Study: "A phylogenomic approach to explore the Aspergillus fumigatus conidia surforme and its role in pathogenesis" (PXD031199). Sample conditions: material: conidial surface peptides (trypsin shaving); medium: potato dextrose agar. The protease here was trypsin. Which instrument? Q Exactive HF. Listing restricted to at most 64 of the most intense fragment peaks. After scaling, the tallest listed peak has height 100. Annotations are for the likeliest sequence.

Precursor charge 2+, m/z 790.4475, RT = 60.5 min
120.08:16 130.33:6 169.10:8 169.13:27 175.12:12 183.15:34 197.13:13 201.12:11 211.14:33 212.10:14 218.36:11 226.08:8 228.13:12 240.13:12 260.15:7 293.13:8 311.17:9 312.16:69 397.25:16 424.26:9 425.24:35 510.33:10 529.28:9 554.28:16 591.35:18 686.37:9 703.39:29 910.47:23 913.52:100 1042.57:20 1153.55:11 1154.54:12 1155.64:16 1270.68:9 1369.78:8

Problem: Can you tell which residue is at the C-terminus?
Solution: Arginine [R].

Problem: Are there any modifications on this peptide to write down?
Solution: No.

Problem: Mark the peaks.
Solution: {"175.12": "y1 +R", "703.39": "y6", "913.52": "y8 +PI", "1042.57": "y9 +E", "1270.68": "y11 +DL", "211.14": "b2 +IP", "425.24": "b4 +VD", "183.15": "a2", "397.25": "a4", "169.13": "internal PV-CO", "197.13": "internal PV", "228.13": "internal NL", "312.16": "internal PVD", "529.28": "internal PGFNL", "554.28": "internal PVDLE", "120.08": "immonium F"}

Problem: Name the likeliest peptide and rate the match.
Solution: IPVDLEPIPGFNLR [99%]

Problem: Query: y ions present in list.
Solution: y1, y6, y8, y9 and y11.

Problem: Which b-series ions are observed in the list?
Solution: b2 and b4.

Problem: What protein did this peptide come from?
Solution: Unnamed protein product (ABL_02119, A0A100IB85, Aspergillus niger), residues 235 to 248; it is shared, with other genes numbering 10.

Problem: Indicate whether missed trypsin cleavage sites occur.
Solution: Zero.